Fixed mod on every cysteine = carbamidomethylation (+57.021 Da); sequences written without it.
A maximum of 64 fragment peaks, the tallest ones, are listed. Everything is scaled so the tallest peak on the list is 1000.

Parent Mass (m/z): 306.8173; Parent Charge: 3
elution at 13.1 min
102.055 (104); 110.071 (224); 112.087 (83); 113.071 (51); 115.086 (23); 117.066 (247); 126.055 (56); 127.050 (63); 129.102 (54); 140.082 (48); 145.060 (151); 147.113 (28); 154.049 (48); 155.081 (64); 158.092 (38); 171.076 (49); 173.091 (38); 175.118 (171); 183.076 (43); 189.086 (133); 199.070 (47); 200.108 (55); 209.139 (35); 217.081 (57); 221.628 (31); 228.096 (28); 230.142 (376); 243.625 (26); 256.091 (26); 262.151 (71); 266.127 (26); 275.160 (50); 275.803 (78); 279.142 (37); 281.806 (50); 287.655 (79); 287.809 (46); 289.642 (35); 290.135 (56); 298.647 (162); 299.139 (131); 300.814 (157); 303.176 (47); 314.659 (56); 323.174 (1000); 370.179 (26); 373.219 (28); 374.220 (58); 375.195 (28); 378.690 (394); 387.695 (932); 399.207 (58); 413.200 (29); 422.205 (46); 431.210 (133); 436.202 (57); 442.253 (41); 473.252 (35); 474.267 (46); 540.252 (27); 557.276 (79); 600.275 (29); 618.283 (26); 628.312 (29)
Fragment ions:
175.118: y_1 +R
303.176: y_2 +Q
230.142: y_3^2 +R
287.655: y_4^2 +D
323.174: y_5^2 +A
387.695: y_6^2 +E
431.210: y_7^2 +S
287.809: y_7^3
145.060: b_2 +GS
158.092: y_1-17
442.253: y_3-17
221.628: y_3-17^2
557.276: y_4-17
279.142: y_4-17^2
628.312: y_5-17
314.659: y_5-17^2
378.690: y_6-18^2
422.205: y_7-18^2
127.050: b_2-18
256.091: b_3-18
117.066: a_2
300.814: parent-18^3
189.086: internal SE-28
199.070: internal SE-18
217.081: internal SE
102.055: Imm-E
112.087: Imm-R-17
Leading candidate: GSEADRQR [99%]
Mods: none
Chemical formula: C34H59N15O15
Protein match: Methionine--tRNA ligase, cytoplasmic (MARS1, P56192)
Protein positions: 730-737
Species: Homo sapiens
Stretches of unproven order: none

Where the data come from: The sample material stems from Homo sapiens. Sample details: material: primary fallopian tube epithelial cells. Proteins were proteolysed with trypsin. Fragmentation = HCD.